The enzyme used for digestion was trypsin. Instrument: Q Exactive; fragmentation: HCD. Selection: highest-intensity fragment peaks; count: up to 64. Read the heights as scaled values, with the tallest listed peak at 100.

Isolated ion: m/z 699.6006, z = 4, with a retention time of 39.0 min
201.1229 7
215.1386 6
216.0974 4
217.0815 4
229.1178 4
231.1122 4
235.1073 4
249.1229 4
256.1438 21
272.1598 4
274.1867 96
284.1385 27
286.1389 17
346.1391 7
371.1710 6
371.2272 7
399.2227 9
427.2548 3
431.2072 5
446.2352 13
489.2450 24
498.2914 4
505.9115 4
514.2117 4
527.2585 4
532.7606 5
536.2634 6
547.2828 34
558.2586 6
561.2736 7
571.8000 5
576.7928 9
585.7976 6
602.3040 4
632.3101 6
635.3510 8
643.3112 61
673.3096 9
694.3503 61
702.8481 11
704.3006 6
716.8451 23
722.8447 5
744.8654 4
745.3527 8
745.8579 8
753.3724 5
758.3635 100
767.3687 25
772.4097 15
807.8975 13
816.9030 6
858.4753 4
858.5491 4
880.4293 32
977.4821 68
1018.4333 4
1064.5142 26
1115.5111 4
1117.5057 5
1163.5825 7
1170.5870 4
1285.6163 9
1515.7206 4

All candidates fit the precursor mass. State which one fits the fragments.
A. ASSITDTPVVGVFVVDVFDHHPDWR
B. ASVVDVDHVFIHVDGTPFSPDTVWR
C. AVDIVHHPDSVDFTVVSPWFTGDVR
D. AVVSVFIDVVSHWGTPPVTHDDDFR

Option C, AVDIVHHPDSVDFTVVSPWFTGDVR. Matched b and y ions: 0 for A, 0 for B, 23 for C and 0 for D.

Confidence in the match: confident, 99%
Fragment assignments: 201.1229 = internal TV, 229.1178 = internal DI, 231.1122 = internal FT-H2O, 249.1229 = internal FT, 256.1438 = internal PW-CO, 274.1867 = y2+, 284.1385 = internal PW, 286.1389 = b3+, 371.1710 = internal SPW, 371.2272 = a4+, 399.2227 = b4+, 431.2072 = internal PWF, 446.2352 = y4+, 489.2450 = y8++, 498.2914 = b5+, 514.2117 = internal PDSVD, 527.2585 = b10-H2O++, 532.7606 = y9++, 536.2634 = b10++, 547.2828 = y5+, 576.7928 = b11-H2O++, 585.7976 = b11++, 635.3510 = b6+, 643.3112 = b12++, 694.3503 = y6+, 704.3006 = internal PWFTGD, 716.8451 = b13++, 758.3635 = b14-H2O++, 767.3687 = b14++, 772.4097 = b7+, 807.8975 = b15-H2O++, 816.9030 = b15++, 880.4293 = y7+, 977.4821 = y8+, 1064.5142 = y9+, 1163.5825 = y10+, 1170.5870 = b11+, 1285.6163 = b12+, 1515.7206 = b14-H2O+
Probably mixed in: EIIALLLAGGQGSR (2+), giving 427.2548 = b4+, 561.2736 = y6+, 632.3101 = y7+, 858.4753 = y9+